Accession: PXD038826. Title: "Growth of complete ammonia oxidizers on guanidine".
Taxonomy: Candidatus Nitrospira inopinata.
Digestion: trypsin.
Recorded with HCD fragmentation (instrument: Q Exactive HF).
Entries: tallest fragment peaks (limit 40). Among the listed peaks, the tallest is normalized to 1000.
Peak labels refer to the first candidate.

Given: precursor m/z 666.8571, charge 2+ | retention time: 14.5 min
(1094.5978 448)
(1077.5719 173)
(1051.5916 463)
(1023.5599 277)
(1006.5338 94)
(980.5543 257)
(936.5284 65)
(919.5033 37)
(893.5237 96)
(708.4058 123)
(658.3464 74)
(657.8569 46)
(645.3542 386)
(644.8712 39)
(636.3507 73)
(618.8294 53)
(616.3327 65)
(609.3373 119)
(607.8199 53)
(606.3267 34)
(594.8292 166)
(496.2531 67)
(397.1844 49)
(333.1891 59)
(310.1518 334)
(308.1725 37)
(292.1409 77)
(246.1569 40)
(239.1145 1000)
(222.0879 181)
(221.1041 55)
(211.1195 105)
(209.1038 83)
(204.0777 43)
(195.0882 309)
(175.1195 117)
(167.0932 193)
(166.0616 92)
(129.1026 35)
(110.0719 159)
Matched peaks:
- 239.1145: b(2)
- 1094.5978: y(10)
- 310.1518: b(3)
- 1023.5599: y(9)
- 1077.5719: y(10)-NH3
- 110.0719: Imm-H
- 708.4058: y(6)
- 609.3373: y(5)
- 175.1195: y(1)
- 211.1195: a(2)
- 1006.5338: y(9)-NH3
- 209.1038: int(HA)
- 292.1409: b(3)-H2O
- 658.3464: precursor-NH3++
- 496.2531: y(4)
- 616.3327: y(11)++
- 936.5284: y(8)
- 333.1891: y(3)
- 221.1041: b(2)-H2O
- 607.8199: y(11)-NH3++
- 397.1844: b(4)
- 657.8569: precursor-H2O++
- 246.1569: y(2)
- 919.5033: y(8)-NH3
Putative peptide: THASGK[Carbamyl]VLYSAR
Estimated probability: 0.90
Modifications: carbamylation on K6
Theoretical neutral mass: 1331.6946 Da
Cleavages seen: 10 of 11
Source protein: DNA-directed RNA polymerase subunit beta (rpoB, A0A0S4KTQ2)
Position in protein: 170-181
Order not fixed by the main ion series: G5-K6